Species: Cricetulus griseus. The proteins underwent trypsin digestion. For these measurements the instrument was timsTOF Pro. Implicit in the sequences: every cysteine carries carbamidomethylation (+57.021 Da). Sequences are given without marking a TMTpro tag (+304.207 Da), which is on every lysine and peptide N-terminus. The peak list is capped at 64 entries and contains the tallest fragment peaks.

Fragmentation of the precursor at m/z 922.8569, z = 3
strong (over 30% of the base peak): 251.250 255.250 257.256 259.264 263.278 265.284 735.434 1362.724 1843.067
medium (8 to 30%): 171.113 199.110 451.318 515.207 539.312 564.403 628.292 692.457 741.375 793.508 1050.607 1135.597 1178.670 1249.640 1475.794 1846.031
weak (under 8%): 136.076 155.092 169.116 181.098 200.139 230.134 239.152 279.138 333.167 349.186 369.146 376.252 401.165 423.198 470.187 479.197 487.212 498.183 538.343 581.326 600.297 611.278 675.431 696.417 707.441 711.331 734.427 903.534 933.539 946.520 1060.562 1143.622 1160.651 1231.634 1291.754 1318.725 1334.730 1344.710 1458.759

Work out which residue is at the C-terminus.
K (lysine).

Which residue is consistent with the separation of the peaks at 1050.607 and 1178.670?
A difference of 128.063 is observed; it matches glutamine (Q), residue mass 128.059.

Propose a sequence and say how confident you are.
AYPVPTSDNILIQEQTQLK
Match probability: 99%

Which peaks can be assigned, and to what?
451.32	y1 +K
564.40	y2 +L
692.46	y3 +Q
793.51	y4 +T
1050.61	y6 +EQ
1178.67	y7 +Q
1291.75	y8 +I
376.25	b1 +A
539.31	b2 +Y
735.43	b4 +PV
933.54	b6 +PT
1135.60	b8 +SD
1249.64	b9 +N
1362.72	b10 +I
1475.79	b11 +L
675.43	y3-NH3
1160.65	y7-H2O
581.33	y7-NH3++
1231.63	b9-H2O
1344.71	b10-H2O
1458.76	b11-NH3
707.44	a4
1334.73	a10
401.17	int(PTSD)
487.21	int(QEQT)
515.21	int(PTSDN)
628.29	int(PTSDNI)
136.08	immonium Y

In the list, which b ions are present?
b1, b2, b4, b6, b8, b9, b10 and b11.

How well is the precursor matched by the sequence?
The deviation from the calculated m/z of 922.8560 is +1.0 ppm.

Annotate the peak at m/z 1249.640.
m/z 1249.640 represents b9, namely the first 9 residues (AYPVPTSDN), charge 1+.